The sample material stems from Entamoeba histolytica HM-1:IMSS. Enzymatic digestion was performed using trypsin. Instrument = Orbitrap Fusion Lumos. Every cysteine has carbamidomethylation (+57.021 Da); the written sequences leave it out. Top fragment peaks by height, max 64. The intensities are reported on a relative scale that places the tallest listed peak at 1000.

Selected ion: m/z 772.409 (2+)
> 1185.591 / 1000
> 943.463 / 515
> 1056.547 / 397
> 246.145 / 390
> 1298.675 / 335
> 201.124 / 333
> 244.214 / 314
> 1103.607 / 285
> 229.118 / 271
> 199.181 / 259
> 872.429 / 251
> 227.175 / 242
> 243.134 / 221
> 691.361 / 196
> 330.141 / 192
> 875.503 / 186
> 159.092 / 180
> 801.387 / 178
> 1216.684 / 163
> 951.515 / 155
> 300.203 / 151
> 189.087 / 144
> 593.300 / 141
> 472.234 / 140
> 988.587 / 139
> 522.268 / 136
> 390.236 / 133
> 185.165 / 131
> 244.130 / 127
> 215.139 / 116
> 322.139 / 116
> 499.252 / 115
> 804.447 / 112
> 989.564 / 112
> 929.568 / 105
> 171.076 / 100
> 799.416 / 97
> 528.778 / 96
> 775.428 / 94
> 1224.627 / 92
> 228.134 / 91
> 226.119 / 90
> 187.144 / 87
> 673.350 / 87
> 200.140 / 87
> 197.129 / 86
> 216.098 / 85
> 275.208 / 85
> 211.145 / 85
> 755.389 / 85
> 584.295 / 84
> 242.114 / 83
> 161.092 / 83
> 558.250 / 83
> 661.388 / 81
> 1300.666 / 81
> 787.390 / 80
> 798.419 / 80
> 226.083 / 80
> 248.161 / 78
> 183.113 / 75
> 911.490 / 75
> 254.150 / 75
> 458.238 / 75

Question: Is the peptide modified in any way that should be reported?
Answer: No reportable modification.

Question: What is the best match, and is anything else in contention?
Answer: TSAQYLHAALELLN (prob. 99%)

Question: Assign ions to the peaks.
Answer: 161.092 -> a2, 171.076 -> b2-H2O, 189.087 -> b2, 199.181 -> int. LL-CO, 215.139 -> int. LE-CO, 227.175 -> int. LL, 228.134 -> y2-H2O, 229.118 -> y2-NH3, 242.114 -> b3-H2O, 243.134 -> int. LE, 246.145 -> y2, 472.234 -> b9^2, 528.778 -> b10^2, 584.295 -> b11-H2O^2, 593.300 -> b11^2, 801.387 -> b7, 872.429 -> b8, 943.463 -> b9, 1056.547 -> b10, 1185.591 -> b11, 1298.675 -> b12

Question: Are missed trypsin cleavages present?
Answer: None.

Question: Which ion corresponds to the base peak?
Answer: Peak at m/z 1185.591, assigned b11: the first 11 residues (TSAQYLHAALE), charge 1+.

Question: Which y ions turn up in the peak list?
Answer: y2.